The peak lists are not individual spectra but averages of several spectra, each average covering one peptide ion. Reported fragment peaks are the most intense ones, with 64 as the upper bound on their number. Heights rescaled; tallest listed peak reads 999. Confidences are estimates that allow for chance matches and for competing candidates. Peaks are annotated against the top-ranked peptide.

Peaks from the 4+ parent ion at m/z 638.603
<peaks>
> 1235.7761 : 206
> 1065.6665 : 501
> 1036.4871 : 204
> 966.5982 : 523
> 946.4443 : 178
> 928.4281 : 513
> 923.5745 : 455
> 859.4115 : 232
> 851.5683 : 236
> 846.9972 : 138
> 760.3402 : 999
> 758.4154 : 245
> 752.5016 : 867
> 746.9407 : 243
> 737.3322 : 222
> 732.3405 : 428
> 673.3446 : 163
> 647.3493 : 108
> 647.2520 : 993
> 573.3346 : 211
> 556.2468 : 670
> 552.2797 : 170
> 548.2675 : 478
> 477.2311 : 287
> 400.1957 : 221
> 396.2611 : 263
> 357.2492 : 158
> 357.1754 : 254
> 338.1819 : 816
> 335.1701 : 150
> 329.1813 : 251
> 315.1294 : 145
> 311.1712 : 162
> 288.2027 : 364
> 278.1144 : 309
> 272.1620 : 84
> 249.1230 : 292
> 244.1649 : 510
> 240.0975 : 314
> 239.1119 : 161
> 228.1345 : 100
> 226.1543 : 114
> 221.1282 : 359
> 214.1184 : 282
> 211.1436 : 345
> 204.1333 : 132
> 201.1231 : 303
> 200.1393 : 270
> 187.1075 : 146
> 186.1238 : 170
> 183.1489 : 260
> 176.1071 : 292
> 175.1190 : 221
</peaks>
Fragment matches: 244.1649 (y2), 357.2492 (y3), 752.5016 (y7), 851.5683 (y8), 966.5982 (y9), 1065.6665 (y10), 1235.7761 (y12), 746.9407 (y15^2), 846.9972 (y17^2), 400.1957 (b4), 647.2520 (b6), 760.3402 (b7), 859.4115 (b8), 946.4443 (b9), 226.1543 (y2-H2O), 315.1294 (b6-H2O^2), 928.4281 (b9-H2O), 732.3405 (a7), 272.1620 (internal SIA), 329.1813 (internal SIAG), 357.1754 (internal GEGL), 396.2611 (internal PAVK)
Peptide call: RGADSC(cam)LVSIAGEGLVDVPAVKLPK, confident
Modifications: carbamidomethylation on C6
Elemental formula: C111H191N31O35S
Monoisotopic mass: 2550.3840 Da
Intensity explained: 48%
Bond coverage: 13 of 24
Protein's organism: Escherichia coli

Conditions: Derived from Escherichia coli. MS2 fragmentation method: HCD.